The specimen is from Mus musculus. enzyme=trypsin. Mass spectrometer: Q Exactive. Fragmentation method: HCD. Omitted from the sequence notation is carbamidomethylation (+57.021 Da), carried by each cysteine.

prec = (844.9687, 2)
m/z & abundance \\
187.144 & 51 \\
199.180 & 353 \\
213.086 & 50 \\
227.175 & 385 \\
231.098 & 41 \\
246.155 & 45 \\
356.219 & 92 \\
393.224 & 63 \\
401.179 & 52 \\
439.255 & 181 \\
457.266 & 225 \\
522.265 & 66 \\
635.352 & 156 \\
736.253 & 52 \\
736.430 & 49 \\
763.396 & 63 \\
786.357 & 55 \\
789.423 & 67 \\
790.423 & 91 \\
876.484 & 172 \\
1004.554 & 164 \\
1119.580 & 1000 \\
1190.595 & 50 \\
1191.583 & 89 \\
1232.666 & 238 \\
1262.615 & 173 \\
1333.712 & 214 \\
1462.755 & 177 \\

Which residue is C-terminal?
Arginine, R.

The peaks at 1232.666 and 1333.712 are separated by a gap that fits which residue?
Delta = 101.046; match: threonine (T) (residue mass 101.048).

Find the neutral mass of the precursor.
1687.923 Da, from (m/z − 1.00728) × 2.

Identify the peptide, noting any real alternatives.
LLETIDQLQLEFAR - 0.90

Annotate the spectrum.
y2 = 246.155, y3 = 393.224, y4 = 522.265, y5 = 635.352, y7 = 876.484, y8 = 1004.554, y9 = 1119.580, y10 = 1232.666, y11 = 1333.712, y12 = 1462.755, b2 = 227.175, b3 = 356.219, b4 = 457.266, b4-H2O = 439.255, a2 = 199.180, ET-H2O internal = 213.086, ET internal = 231.098

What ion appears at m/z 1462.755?
The ion y12 gives the peak at m/z 1462.755; it corresponds to the last 12 residues (ETIDQLQLEFAR), charge 1+.